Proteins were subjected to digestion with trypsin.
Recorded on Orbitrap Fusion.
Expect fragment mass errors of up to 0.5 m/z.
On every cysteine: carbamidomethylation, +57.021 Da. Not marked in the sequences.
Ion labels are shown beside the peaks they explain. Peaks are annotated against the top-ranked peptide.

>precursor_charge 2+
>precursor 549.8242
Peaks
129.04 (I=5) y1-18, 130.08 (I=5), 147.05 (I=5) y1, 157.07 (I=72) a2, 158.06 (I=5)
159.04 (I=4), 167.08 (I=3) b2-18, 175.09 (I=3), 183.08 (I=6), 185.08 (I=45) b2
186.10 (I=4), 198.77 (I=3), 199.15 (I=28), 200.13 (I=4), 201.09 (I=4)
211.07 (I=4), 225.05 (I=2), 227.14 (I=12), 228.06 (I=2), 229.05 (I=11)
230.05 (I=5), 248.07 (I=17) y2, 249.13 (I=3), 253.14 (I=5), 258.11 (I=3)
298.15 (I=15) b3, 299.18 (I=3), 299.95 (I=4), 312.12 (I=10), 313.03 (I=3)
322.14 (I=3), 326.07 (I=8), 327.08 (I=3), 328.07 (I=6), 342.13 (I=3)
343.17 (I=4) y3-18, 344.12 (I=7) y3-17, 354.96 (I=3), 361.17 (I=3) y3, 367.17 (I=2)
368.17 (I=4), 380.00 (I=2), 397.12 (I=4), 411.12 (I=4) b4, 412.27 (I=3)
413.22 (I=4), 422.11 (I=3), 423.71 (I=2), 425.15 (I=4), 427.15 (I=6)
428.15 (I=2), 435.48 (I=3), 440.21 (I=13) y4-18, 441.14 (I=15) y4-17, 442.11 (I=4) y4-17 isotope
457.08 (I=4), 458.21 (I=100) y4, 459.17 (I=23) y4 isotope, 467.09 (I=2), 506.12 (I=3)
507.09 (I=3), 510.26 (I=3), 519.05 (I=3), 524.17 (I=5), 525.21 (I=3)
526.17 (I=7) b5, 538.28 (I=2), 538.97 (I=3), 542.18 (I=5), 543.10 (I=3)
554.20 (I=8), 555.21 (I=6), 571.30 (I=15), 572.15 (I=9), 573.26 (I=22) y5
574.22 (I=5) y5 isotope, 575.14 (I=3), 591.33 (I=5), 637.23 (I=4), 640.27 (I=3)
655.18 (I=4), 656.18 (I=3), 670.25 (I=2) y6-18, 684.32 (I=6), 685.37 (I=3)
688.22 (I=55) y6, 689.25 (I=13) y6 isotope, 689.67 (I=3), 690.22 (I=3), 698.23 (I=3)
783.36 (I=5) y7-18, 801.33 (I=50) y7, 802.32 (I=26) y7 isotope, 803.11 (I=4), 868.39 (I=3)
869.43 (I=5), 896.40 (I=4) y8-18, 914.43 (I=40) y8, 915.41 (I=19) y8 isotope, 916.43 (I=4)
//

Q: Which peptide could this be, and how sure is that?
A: ALLIDDPLTK - very high, 99%

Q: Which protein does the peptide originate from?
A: Uncharacterized protein (Tery_3625, Q10YH9), residues 148 to 157.

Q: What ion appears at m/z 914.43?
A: Assignment for m/z 914.43: y8, i.e. the last 8 residues (LIDDPLTK), charge 1+.